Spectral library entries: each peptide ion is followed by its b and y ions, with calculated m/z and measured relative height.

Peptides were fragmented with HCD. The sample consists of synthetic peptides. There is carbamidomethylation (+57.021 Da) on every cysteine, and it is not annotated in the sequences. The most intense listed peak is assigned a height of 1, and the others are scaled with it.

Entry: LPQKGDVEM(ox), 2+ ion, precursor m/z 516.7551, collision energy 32
• [166.053,1.000] y1
• [211.144,0.080] b2
• [295.096,0.070] y2
• [339.203,0.030] b3
• [369.711,0.020] b7^2
• [394.164,0.020] y3
• [460.213,0.940] y8^2
• [467.298,0.020] b4
• [639.346,0.080] b6
• [694.308,0.150] y6
• [738.414,0.110] b7
• [822.366,0.140] y7
• [867.457,0.160] b8
• [919.419,0.250] y8

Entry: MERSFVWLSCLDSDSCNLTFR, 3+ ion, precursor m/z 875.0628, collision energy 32
• [175.119,0.280] y1
• [322.187,0.250] y2
• [405.700,0.020] y6^2
• [417.191,0.070] b3
• [423.235,0.440] y3
• [468.723,0.180] b7^2
• [504.223,0.050] b4
• [525.266,0.150] b8^2
• [536.319,0.150] y4
• [568.781,0.050] b9^2
• [648.797,0.040] b10^2
• [650.362,0.220] y5
• [705.339,0.020] b11^2
• [750.360,0.860] b6
• [810.393,0.250] y6
• [897.425,0.770] y7
• [936.440,0.890] b7
• [1012.452,0.390] y8
• [1049.524,0.460] b8
• [1099.484,0.650] y9
• [1136.556,0.250] b9
• [1182.049,0.020] y19^2
• [1214.511,1.000] y10
• [1296.586,0.140] b10
• [1327.595,0.340] y11
• [1409.670,0.040] b11
• [1487.625,0.130] y12
• [1524.697,0.060] b12
• [1574.657,0.250] y13
• [1687.741,0.020] y14

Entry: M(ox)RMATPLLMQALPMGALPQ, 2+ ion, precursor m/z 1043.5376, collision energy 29
• [147.076,0.090] y1
• [244.129,1.000] y2
• [357.213,0.090] y3
• [531.269,0.030] b9^2
• [595.298,0.070] b10^2
• [607.269,0.090] b5
• [630.817,0.230] b11^2
• [687.359,0.060] b12^2
• [713.365,0.200] y7
• [735.885,0.020] b13^2
• [817.406,0.030] b7
• [826.449,0.030] y8
• [829.916,0.040] b15^2
• [865.435,0.080] b16^2
• [921.977,0.020] b17^2
• [930.490,0.070] b8
• [1061.530,0.050] b9
• [1189.589,0.040] b10
• [1260.626,0.070] b11
• [1373.710,0.470] b12
• [1601.803,0.020] b14
• [1729.862,0.060] b16
• [1842.946,0.290] b17

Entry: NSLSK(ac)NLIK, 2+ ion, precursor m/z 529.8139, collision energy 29
• [147.113,0.260] y1
• [202.082,0.280] b2
• [260.197,0.120] y2
• [315.166,0.210] b3
• [373.281,0.030] y3
• [429.276,0.140] y7^2
• [472.792,0.030] y8^2
• [487.324,0.070] y4
• [657.429,0.150] y5
• [744.461,1.000] y6
• [857.545,0.540] y7
• [944.578,0.100] y8

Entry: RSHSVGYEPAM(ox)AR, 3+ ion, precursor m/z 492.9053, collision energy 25
• [191.103,0.010] b3^2
• [234.619,0.080] b4^2
• [246.156,0.020] y2
• [281.144,0.450] y5^2
• [284.154,0.110] b5^2
• [312.664,0.210] b6^2
• [345.666,0.010] y6^2
• [381.199,0.080] b3
• [393.191,0.030] y3
• [394.196,0.230] b7^2
• [427.197,0.010] y7^2
• [458.717,0.900] b8^2
• [464.229,0.070] y4
• [468.231,0.110] b4
• [507.244,0.030] b9^2
• [561.281,1.000] y5
• [567.300,0.130] b5
• [624.321,0.190] b6
• [690.324,0.150] y6
• [787.385,0.120] b7
• [853.387,0.040] y7
• [910.409,0.180] y8
• [916.427,0.170] b8

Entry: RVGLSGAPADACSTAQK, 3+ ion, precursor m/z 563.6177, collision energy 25
• [147.113,0.050] y1
• [275.171,0.020] y2
• [321.190,0.080] b7^2
• [346.208,0.030] y3
• [347.663,0.050] y6^2
• [369.716,0.100] b8^2
• [383.182,0.030] y7^2
• [405.235,0.030] b9^2
• [426.282,0.020] b4
• [440.695,0.030] y8^2
• [447.256,0.030] y4
• [462.749,0.070] b10^2
• [498.267,0.070] b11^2
• [513.314,0.020] b5
• [524.740,0.990] y10^2
• [534.288,0.120] y5
• [560.259,0.020] y11^2
• [570.336,0.210] b6
• [578.282,0.010] b12^2
• [641.373,1.000] b7
• [694.319,0.200] y6
• [765.356,0.130] y7
• [771.870,0.020] b16^2
• [809.463,0.060] b9
• [880.383,0.240] y8
• [924.490,0.080] b10
• [951.420,0.110] y9
• [995.527,0.050] b11
• [1048.473,0.150] y10

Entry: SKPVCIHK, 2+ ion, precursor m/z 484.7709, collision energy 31
• [147.113,0.100] y1
• [216.134,0.240] b2
• [284.172,0.140] y2
• [377.207,0.270] y6^2
• [397.256,0.040] y3
• [441.255,0.020] y7^2
• [557.286,0.120] y4
• [656.355,0.070] y5
• [753.408,1.000] y6
• [822.429,0.010] b7

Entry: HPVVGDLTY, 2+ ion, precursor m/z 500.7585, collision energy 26
• [182.081,1.000] y1
• [235.119,0.090] b2
• [283.129,0.390] y2
• [334.187,0.040] b3
• [359.698,0.020] b7^2
• [396.213,0.020] y3
• [410.222,0.200] b8^2
• [433.256,0.040] b4
• [605.304,0.280] b6
• [718.388,0.760] b7
• [819.436,0.670] b8

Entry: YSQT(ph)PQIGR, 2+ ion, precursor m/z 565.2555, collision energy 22
• [175.119,0.060] y1
• [232.140,0.360] y2
• [251.103,0.370] b2
• [345.224,0.120] y3
• [379.161,0.090] b3
• [440.208,0.480] y7^2
• [483.724,0.410] y8^2
• [560.175,0.110] b4
• [570.336,1.000] y5
• [751.350,0.230] y6
• [785.287,0.040] b6
• [879.408,0.090] y7
• [898.371,0.080] b7
• [966.440,0.090] y8